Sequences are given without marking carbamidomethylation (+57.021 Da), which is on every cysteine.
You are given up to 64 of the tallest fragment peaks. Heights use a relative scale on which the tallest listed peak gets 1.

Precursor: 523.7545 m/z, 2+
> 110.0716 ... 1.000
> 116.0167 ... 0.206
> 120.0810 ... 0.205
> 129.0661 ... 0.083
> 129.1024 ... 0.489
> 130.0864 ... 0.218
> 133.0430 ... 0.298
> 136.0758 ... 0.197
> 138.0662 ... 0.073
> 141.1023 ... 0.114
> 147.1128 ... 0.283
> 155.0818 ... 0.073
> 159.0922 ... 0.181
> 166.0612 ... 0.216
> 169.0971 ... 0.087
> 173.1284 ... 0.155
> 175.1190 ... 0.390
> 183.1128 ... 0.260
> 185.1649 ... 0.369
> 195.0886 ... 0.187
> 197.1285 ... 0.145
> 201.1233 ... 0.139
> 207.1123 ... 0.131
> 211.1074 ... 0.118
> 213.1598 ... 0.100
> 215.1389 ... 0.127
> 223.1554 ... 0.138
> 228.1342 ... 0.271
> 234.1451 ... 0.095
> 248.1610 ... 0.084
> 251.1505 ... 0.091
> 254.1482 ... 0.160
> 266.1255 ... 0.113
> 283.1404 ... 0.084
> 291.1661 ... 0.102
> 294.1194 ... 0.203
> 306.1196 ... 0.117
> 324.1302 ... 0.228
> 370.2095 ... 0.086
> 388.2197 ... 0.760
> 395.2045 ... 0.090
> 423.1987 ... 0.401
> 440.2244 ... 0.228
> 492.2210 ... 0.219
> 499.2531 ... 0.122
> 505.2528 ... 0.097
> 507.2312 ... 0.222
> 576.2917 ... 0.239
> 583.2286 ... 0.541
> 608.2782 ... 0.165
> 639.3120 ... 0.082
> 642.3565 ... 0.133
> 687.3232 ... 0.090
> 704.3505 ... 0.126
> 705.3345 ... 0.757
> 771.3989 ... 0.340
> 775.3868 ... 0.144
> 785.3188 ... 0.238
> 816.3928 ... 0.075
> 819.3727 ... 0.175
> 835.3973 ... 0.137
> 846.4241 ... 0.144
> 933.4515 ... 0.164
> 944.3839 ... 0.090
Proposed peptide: LNNPTGGW[Dioxidation]R 85%
Theoretical neutral mass: 1045.4941 Da
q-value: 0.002
Measured neutral mass: 1045.494 Da
Assignments: y1 at 175.1190 | y4 at 507.2312 | y5 at 608.2782 | y6 at 705.3345 | y7 at 819.3727 | b2 at 228.1342 | y6-H2O at 687.3232 | b2-NH3 at 211.1074 | imm W at 159.0922

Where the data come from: Species in the dataset: Spodoptera frugiperda and Trichoplusia ni. Cleaved with trypsin. Where isotope peaks gave a fragment's charge, it was converted to its singly charged m/z.